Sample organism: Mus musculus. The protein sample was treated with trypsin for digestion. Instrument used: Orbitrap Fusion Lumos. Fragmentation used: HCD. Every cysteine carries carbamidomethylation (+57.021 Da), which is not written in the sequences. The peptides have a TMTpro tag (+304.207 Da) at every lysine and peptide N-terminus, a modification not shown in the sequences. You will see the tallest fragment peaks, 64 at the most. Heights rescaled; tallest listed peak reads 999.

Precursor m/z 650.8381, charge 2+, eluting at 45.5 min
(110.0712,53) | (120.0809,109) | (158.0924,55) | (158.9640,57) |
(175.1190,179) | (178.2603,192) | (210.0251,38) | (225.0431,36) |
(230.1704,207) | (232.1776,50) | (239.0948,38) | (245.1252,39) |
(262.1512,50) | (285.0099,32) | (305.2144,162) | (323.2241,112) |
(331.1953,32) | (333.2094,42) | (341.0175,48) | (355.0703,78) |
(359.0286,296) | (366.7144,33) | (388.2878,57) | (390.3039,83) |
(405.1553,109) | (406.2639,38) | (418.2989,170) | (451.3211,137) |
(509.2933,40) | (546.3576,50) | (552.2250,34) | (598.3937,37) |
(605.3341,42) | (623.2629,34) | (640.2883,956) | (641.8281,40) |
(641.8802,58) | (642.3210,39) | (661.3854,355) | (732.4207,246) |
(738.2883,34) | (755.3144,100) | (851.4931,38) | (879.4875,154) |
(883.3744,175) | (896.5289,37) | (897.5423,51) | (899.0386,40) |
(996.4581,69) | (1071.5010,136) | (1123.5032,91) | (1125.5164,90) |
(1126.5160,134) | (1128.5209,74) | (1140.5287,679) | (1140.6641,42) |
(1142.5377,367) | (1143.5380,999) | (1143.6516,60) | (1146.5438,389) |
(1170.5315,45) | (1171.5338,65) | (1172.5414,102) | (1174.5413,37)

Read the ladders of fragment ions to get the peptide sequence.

Precursor m/z 650.8381 at 2+ works out to 1299.662 Da neutral mass.

Series: y; read from: C-terminus; start: water plus a proton (19.018):
y1 175.1190: +156.1012 = R
y2 262.1512: +87.0322 = S
y(n) 640.2883: +378.1371 = an open gap
y(n) 755.3144: +115.0261 = D
y(n) 883.3744: +128.0600 = Q
From the last y ion to the intact peptide (MH+): 417.29 = L/I with the terminal +304.21

Start at 1.007 (a proton) and follow the b series from the N-terminus:
b1 418.2989: +417.2916 = L/I with the terminal +304.21
b2 546.3576: +128.0587 = Q
b3 661.3854: +115.0278 = D
b4 732.4207: +71.0353 = A
b5 879.4875: +147.0668 = F
Delta mass, final b ion to full peptide (MH+ minus water): 403.17 = an open gap

The complement of y 262.1512 lies 160.04 from b 879.4875: C(+57.02)

The peptide in the match is LQDAFCSR, at 1299.657 Da by calculation. Caveat: nothing in these steps tells L from I.

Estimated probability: 0.99
Peaks accounted for: 120.0809 = F immonium, 158.0924 = y1-NH3, 175.1190 = y1, 245.1252 = y2-NH3, 262.1512 = y2, 305.2144 = tag ion, 390.3039 = a1, 405.1553 = y3-NH3, 418.2989 = b1, 546.3576 = b2, 552.2250 = y4-NH3, 623.2629 = y5-NH3, 640.2883 = y5, 641.8281 = p-H2O^2, 642.3210 = p-NH3^2, 661.3854 = b3, 732.4207 = b4, 738.2883 = y6-NH3, 755.3144 = y6, 851.4931 = a5, 879.4875 = b5, 883.3744 = y7